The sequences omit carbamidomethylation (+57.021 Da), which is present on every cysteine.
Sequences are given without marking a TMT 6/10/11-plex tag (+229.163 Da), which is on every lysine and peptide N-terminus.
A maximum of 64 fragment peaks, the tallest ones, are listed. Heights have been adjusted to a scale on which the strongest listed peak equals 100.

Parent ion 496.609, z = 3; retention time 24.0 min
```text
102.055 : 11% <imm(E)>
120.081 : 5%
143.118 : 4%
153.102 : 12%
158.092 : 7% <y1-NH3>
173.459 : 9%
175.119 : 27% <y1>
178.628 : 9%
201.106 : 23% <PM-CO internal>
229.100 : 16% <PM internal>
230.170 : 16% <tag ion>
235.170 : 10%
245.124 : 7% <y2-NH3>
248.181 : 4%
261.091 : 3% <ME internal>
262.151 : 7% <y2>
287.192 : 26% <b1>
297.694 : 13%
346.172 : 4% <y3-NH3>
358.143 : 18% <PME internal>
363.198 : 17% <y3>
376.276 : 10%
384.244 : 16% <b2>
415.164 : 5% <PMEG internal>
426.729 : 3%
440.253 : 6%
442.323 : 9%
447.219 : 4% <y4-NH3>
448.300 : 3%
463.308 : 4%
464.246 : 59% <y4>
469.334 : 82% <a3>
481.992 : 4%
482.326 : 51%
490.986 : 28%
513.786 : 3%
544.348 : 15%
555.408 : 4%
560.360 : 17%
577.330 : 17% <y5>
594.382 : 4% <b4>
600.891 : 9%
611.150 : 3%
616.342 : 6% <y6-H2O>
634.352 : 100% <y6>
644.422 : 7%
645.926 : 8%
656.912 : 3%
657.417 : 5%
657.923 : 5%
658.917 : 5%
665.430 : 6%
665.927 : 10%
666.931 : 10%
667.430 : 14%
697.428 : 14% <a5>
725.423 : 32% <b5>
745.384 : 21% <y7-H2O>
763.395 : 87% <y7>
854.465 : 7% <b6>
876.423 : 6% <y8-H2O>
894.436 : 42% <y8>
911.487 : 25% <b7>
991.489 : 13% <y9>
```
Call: GPIPMEGLTTSR [firm, 99%]
Modifications: only the fixed ones; Theoretical neutral mass: 1486.8017 Da; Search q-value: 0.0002; From protein: Stabilizer of axonemal microtubules 1 (SAXO1, Q8IYX7); Protein's organism: Homo sapiens; Measured neutral mass: 1486.805 Da

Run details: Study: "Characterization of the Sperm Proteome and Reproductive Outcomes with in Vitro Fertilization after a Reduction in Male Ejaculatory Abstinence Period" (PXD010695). organism=Homo sapiens. Sample conditions: material: sperm from semen; clinical group: normal. Protein cleavage by trypsin. These are HCD spectra acquired on Orbitrap Fusion.